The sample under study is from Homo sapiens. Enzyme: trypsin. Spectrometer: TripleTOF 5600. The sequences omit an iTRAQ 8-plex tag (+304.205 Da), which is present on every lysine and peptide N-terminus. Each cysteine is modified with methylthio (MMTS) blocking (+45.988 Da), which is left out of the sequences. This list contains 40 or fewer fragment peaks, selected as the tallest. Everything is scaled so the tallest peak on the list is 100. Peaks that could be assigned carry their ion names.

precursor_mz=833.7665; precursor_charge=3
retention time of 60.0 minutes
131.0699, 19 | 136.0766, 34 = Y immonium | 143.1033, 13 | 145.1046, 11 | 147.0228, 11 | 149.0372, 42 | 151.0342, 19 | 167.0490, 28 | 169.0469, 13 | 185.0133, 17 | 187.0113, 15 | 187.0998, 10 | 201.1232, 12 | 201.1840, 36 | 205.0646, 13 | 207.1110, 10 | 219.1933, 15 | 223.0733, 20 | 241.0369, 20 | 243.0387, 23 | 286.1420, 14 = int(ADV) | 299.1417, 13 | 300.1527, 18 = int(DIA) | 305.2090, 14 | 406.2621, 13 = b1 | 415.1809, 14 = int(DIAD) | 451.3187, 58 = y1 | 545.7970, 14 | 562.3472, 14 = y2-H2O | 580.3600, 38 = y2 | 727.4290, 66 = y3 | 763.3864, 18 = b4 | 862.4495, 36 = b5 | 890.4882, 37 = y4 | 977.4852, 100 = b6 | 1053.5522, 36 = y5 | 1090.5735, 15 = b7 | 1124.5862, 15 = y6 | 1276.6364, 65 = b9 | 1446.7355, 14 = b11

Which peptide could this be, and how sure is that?
1) TQNDVDIADVAYYFEK | 0.99

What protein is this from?
Epithelial cell adhesion molecule (EPCAM, P16422), residues 203 to 218.